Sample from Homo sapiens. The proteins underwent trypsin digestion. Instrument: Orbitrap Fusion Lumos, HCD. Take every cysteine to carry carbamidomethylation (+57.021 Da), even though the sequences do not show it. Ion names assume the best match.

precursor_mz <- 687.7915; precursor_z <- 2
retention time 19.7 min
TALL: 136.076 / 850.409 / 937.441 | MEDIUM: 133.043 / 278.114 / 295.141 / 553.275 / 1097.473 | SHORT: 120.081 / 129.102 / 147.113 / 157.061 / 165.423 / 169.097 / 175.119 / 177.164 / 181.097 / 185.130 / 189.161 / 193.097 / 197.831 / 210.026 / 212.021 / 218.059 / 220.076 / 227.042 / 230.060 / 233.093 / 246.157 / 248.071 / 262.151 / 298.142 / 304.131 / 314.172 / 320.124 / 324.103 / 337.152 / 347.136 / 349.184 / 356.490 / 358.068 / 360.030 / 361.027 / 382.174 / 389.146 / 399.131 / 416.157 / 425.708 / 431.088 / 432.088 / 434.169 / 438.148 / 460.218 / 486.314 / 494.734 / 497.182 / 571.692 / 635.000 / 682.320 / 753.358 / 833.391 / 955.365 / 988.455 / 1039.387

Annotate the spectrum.
175.12 y1, 262.15 y2, 349.18 y3, 553.28 y5, 682.32 y6, 753.36 y7, 850.41 y8, 425.71 y8 2+, 937.44 y9, 1097.47 y10, 278.11 b3, 438.15 b4, 833.39 y8-NH3, 460.22 y9-H2O 2+, 169.10 internal PA, 220.08 internal CS-CO, 230.06 internal CS-H2O, 248.07 internal CS, 298.14 internal PAE, 324.10 internal YC, 120.08 imm(F), 133.04 imm(C(cam)), 136.08 imm(Y)

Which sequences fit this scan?
  GGYCSPAEGFSSR [99%]

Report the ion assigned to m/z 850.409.
m/z 850.409 corresponds to y8, i.e. the last 8 residues (PAEGFSSR), charge 1+.

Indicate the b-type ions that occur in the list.
b3 and b4.

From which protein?
Histone-lysine N-methyltransferase SETD5 (SETD5, Q9C0A6), residues 1016 to 1028.

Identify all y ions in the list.
y1, y2, y3, y5, y6, y7, y8, y9 and y10.